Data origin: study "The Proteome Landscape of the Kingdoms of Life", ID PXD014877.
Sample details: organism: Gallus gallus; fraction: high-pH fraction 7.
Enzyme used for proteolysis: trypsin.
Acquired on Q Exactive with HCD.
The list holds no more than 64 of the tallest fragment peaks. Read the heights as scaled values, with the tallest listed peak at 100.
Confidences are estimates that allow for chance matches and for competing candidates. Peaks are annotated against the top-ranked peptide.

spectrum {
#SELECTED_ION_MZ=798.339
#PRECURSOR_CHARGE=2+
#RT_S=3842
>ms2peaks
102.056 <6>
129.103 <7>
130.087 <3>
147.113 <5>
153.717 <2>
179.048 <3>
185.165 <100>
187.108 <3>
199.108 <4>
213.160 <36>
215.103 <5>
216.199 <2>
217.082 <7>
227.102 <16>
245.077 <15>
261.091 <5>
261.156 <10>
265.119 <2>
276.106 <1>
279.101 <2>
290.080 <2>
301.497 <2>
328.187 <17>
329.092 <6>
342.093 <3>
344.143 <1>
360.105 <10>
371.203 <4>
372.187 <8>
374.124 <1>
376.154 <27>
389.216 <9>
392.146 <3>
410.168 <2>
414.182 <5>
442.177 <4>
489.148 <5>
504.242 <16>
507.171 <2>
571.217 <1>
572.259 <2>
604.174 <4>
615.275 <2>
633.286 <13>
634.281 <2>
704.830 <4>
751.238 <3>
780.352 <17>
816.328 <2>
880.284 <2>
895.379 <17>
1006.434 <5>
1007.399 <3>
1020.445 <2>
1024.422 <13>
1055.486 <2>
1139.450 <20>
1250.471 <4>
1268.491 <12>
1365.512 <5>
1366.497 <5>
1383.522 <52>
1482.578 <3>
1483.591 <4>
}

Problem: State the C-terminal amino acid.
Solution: Lysine (K).

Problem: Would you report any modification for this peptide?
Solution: No reportable modification.

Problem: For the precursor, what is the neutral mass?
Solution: Evaluating 2 × (m/z − 1.00728) gives 1594.663 Da.

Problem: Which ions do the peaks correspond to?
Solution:
102.056  immonium E
129.103  y1-H2O
130.087  y1-NH3
147.113  y1
185.165  a2
187.108  internal-VD-CO
213.160  b2
215.103  internal-VD
217.082  internal-DE-CO
245.077  internal-DE
261.156  y2
328.187  b3
342.093  internal-DED-H2O
344.143  internal-VDE
360.105  internal-DED
371.203  y3-H2O
372.187  y3-NH3
389.216  y3
392.146  internal-EDF
489.148  internal-DEDE
504.242  y4
507.171  internal-DEDF
572.259  b5
615.275  y5-H2O
633.286  y5
780.352  y6
816.328  b7
895.379  y7
1007.399  y8-NH3
1024.422  y8
1139.450  y9
1250.471  y10-H2O
1268.491  y10
1365.512  y11-H2O
1366.497  y11-NH3
1383.522  y11
1482.578  y12
1483.591  y12+i

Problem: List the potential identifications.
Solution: LVDEDEDFEDQNK
Conf.: 0.99

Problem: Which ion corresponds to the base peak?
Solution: You are looking at a2 at m/z 185.165, which corresponds to the first 2 residues (LV), charge 1+, minus CO.

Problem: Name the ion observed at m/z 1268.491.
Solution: The annotation at m/z 1268.491 is y10, which stands for the last 10 residues (EDEDFEDQNK), charge 1+.

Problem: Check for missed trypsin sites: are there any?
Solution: None were missed.

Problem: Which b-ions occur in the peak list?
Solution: b2, b3, b5 and b7.